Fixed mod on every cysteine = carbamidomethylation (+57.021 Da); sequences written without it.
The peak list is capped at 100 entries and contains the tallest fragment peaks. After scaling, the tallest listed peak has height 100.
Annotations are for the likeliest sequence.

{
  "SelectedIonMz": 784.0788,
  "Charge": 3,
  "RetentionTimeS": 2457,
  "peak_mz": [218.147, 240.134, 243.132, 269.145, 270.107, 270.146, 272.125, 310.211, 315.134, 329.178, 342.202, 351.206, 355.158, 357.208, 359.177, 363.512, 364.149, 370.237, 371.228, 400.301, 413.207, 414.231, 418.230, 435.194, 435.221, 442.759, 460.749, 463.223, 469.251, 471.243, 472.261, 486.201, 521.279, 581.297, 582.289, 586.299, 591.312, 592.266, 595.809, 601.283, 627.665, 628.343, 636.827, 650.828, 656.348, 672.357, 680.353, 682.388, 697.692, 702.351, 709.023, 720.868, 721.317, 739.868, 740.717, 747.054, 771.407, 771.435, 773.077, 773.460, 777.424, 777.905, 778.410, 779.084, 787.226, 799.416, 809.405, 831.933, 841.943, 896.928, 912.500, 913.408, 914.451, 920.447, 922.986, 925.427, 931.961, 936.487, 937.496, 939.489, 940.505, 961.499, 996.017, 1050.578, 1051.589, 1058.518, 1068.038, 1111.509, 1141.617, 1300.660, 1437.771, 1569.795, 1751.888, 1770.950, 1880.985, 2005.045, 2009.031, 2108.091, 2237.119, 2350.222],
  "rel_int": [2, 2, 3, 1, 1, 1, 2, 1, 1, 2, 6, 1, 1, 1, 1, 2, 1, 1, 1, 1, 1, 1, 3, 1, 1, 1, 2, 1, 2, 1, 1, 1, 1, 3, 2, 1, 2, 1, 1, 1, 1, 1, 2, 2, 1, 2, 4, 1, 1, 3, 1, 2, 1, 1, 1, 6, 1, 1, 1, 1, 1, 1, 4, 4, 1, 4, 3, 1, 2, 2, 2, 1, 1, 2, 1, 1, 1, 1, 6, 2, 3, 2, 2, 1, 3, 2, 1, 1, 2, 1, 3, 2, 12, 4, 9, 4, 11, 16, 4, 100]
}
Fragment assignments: y2 +AK (218.147), y4 +AE (418.230), y5 +Y (581.297), y6 +V (680.353), y7 +E (809.405), y8 +K (937.496), y8^2 (469.251), y9 +I (1050.578), y15 (1751.888), y16^2 +K (940.505), y17 +E (2009.031), y18 +V (2108.091), y19 +E (2237.119), b2 +LE (243.132), b3 +V (342.202), b4 +E (471.243), b7 +KAE (799.416), b8 +I (912.500), b11 +MEQ (1300.660), b11^2 (650.828), b13^2 +IK (771.407), y3-H2O (329.178), y8-NH3^2 (460.749), y14-H2O^2 (831.933), y17-H2O^2 (996.017), b18-NH3^2 (1058.518), precursor-NH3^3 (778.410), precursor (2350.222), int. AEA (272.125), int. YAE (364.149), int. IKE (371.228)
Proposed peptide: LEVEKAEIMEQIKEVYAEAK (99%)
Monoisotopic mass: 2349.2138 Da; Species: Caulobacter vibrioides; Observed mass: 2349.215 Da; Order not fixed by the main ion series: A6-E7, M9-Q11, A17-E18, A19-K20

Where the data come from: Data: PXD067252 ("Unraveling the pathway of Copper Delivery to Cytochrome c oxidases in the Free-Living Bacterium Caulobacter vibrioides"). Taxonomy: Caulobacter vibrioides NA1000. Sample details: strain: NA1000; material: whole cells. The protein sample was treated with trypsin for digestion. The experiment used timsTOF Pro as its mass spectrometer.